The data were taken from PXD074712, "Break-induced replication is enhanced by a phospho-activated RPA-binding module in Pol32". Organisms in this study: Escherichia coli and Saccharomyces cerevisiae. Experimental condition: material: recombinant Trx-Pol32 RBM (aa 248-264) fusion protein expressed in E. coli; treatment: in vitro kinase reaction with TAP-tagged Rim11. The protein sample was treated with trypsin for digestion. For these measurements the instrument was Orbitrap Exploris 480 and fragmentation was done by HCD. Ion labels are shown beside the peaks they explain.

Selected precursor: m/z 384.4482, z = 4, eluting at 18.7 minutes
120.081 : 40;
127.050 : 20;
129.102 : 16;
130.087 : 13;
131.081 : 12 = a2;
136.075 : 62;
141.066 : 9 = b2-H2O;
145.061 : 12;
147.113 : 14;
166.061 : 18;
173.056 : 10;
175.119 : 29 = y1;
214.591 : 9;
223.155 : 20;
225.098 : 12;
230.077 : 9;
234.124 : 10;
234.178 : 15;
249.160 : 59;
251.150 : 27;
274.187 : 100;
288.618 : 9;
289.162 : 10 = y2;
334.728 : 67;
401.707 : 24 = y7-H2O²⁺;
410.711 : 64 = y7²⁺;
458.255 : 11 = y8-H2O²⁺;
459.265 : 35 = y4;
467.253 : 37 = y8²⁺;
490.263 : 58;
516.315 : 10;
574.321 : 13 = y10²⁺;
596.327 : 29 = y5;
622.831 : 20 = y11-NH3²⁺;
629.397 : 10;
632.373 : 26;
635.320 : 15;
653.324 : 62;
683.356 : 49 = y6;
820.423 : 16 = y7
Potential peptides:
1. TGDNTLIHSHGINR (confidence 99%)
PTMs: none
Formula: C63H103N23O22
Theoretical neutral mass: 1533.7648 Da
Precursor error: -0.7 ppm
Share of listed intensity explained: 33%
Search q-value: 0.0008
Protein: Hydrogenase-2 small chain (hybO, P69743)
Location: 2-15
Organism: Escherichia coli
Neutral mass: 1533.764 Da
Residues the ladder does not order: T1-N4, T5-L6, G11-I12